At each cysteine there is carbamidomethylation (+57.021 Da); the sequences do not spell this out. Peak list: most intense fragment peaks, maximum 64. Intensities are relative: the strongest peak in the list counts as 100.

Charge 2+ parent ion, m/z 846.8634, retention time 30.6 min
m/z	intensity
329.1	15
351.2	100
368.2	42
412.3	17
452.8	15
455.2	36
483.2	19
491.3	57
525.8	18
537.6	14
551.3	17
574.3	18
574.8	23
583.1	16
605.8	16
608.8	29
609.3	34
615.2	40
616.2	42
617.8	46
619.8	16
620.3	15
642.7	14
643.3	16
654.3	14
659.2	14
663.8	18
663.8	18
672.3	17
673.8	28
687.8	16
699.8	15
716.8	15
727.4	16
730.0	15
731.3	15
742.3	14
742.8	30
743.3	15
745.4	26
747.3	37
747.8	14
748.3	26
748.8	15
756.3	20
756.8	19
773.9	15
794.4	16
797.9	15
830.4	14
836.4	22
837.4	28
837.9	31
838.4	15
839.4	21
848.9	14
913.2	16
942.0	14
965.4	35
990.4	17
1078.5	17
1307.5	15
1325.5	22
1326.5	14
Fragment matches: 368.2: y2+ | 455.2: y3+ | 491.3: b4+ | 615.2: y4+ | 836.4: b7+ | 837.9: precursor-H2O++ | 965.4: b8+ | 1078.5: b9+ | 1307.5: b11-H2O+ | 1325.5: b11+ | 1326.5: b11+ iso1
Potential peptides:
#1 NTKFSEEELCSWY (0.99)
Modifications: only the fixed ones
Precursor mass error: -0.9 ppm
Share of listed intensity explained: 23%
Source protein: Recoverin (RCVRN, P35243)
Protein positions: 20-32
Protein's organism: Homo sapiens
Residues whose order the peaks leave open: N1-F4, S5-E7, W12-Y13

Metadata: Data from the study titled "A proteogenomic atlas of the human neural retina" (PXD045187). The sample material stems from Homo sapiens. Experimental condition: material: neural retina; clinical group: healthy (no visual impairment). Digest: chymotrypsin. The mass spectrometer used for acquisition was timsTOF Pro 2. The fragment scans are low resolution (about ±0.5 m/z).